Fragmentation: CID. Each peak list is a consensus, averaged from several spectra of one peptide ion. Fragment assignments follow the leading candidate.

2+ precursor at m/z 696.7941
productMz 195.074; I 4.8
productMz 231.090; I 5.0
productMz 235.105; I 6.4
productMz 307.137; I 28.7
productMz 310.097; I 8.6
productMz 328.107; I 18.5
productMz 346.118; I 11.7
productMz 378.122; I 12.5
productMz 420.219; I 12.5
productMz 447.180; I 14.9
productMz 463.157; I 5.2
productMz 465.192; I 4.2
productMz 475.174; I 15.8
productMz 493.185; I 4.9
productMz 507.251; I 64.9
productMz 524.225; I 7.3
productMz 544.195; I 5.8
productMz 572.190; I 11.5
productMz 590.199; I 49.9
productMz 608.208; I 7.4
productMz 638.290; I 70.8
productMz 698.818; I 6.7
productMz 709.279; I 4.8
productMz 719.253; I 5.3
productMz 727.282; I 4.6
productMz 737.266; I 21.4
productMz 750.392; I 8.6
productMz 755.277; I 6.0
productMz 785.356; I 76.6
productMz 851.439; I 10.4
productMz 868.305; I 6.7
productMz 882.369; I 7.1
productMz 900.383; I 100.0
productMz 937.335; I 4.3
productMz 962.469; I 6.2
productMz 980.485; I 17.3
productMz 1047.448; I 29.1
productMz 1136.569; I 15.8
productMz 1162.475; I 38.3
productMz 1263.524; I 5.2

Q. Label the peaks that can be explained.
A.
307.137 y2 +C(cam)K
420.219 y3 +I
507.251 y4 +S
638.290 y5 +M
785.356 y6 +F
900.383 y7 +D
1047.448 y8 +F
524.225 y8++
1162.475 y9 +D
1263.524 y10 +T
231.090 b2 +ET
346.118 b3 +D
493.185 b4 +F
608.208 b5 +D
755.277 b6 +F
882.369 y7-H2O
328.107 b3-H2O
475.174 b4-H2O
590.199 b5-H2O
737.266 b6-H2O
868.305 b7-H2O
465.192 a4
727.282 a6
378.122 int DFD

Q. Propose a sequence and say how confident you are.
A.
1) ETDFDFMSIC(cam)K | firm, 99%